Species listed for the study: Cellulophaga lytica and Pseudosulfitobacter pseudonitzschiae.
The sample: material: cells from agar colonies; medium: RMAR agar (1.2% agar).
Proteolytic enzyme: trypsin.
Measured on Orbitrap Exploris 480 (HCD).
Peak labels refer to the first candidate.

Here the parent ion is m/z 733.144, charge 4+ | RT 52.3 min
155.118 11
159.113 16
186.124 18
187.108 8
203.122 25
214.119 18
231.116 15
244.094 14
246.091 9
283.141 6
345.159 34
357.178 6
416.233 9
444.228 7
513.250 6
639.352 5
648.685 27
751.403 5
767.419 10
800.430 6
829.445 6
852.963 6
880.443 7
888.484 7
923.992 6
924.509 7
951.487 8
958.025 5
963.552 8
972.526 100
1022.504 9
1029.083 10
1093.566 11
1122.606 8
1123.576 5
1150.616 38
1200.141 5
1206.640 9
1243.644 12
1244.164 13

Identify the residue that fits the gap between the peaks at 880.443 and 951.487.
With a residue mass of 71.037, alanine (A) matches the gap of 71.044.

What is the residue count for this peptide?
The peptide is 29 residues long.

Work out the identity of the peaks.
751.40 y6
880.44 y7 +E
951.49 y8 +A
1022.50 y9 +A
1093.57 y10 +A
1206.64 y11 +L
852.96 y16++
888.48 y17++ +A
923.99 y18++ +A
972.53 y19++ +P
648.69 y19+++
1029.08 y20++ +L
1150.62 y23++ +GGE
767.42 y23+++
1200.14 y24++ +V
800.43 y24+++
1243.64 y25++ +S
829.45 y25+++
231.12 b2 +VM
345.16 b3 +N
444.23 b4 +V
513.25 b5-H2O
203.12 a2
416.23 a4
159.11 internal-VS-CO
186.12 internal-NV-CO
187.11 internal-VS
214.12 internal-NV
244.09 internal-GGE
246.09 internal-MN
357.18 internal-GGEL

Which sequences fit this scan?
1) VMNVSVGGELPAAAEKAVLAAAEEFEKAK [0.99]

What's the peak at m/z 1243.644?
The m/z 1243.644 peak is y25++, meaning the last 25 residues (SVGGELPAAAEKAVLAAAEEFEKAK), charge 2+.

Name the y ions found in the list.
y6, y7, y8, y9, y10, y11, y16, y17, y18, y19, y20, y23, y24 and y25.

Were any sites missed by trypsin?
missed=2; after K16 and K27.

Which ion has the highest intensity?
The ion y19++ accounts for m/z 972.526: the last 19 residues (PAAAEKAVLAAAEEFEKAK), charge 2+.